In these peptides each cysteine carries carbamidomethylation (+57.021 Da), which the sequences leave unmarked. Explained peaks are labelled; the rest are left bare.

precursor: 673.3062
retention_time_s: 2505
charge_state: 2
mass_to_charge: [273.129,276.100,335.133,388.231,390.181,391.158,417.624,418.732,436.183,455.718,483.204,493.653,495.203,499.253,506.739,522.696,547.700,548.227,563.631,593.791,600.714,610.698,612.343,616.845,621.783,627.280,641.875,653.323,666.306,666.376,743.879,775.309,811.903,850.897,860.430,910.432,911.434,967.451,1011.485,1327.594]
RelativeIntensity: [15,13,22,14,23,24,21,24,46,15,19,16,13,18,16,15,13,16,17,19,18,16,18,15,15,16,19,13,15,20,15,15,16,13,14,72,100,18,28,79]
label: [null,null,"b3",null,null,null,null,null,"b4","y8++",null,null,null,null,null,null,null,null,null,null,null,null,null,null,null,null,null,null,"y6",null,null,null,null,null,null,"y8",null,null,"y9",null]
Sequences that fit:
- SGW[Trp->Kynurenin]TPFDGFEAK (tentative, 40%)
Observed mass: 1344.598 Da

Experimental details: The sample under study is from Caulobacter vibrioides NA1000. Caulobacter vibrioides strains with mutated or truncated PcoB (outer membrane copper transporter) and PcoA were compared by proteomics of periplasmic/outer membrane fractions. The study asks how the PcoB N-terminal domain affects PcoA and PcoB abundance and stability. Sample conditions: strain: NA1000; medium: PYE. Enzymatic digestion was performed using trypsin. The experiment used timsTOF Pro as its mass spectrometer.